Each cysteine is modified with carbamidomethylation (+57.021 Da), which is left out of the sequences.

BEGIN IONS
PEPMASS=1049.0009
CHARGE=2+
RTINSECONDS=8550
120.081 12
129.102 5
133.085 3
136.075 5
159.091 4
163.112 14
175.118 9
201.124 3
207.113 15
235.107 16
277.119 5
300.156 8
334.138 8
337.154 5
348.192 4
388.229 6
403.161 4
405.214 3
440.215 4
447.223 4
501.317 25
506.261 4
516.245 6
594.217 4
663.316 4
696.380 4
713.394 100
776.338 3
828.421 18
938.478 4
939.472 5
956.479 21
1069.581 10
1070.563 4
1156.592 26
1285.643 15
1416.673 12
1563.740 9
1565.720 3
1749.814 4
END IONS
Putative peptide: SFIGEFMESLQDPDLNVR
Assignment confidence: 99%
Backbone bonds with an ion: 14 of 17
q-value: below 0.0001
Source protein: Cullin-associated NEDD8-dissociated protein 2 (CAND2, O75155)
Location: 1011-1028
Fragment annotation: Imm-F at 120.081, y1 at 175.118, int(SL) at 201.124, a2 at 207.113, b2 at 235.107, int(EF) at 277.119, int(IGE) at 300.156, int(GEF) at 334.138, b3 at 348.192, y3 at 388.229, b4 at 405.214, int(PDLN) at 440.215, int(FIGE) at 447.223, y4 at 501.317, b5-H2O at 516.245, b6-H2O at 663.316, y6-NH3 at 696.380, y6 at 713.394, y7 at 828.421, y8-H2O at 938.478, y8 at 956.479, y9 at 1069.581, y10 at 1156.592, y11 at 1285.643, y12 at 1416.673, y13 at 1563.740, y15 at 1749.814

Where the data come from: The sample under study is from Homo sapiens. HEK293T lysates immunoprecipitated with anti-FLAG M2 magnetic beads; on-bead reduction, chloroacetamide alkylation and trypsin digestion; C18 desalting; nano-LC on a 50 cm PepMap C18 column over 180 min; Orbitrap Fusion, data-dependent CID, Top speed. Sample conditions: strain: HEK293T; material: cells; genotype: 3x-FLAG-viperin overexpression; treatment: anti-FLAG pull-down; extract: anti-FLAG immunoprecipitation. Protease used: trypsin. Recorded with HCD fragmentation (instrument: Orbitrap Fusion).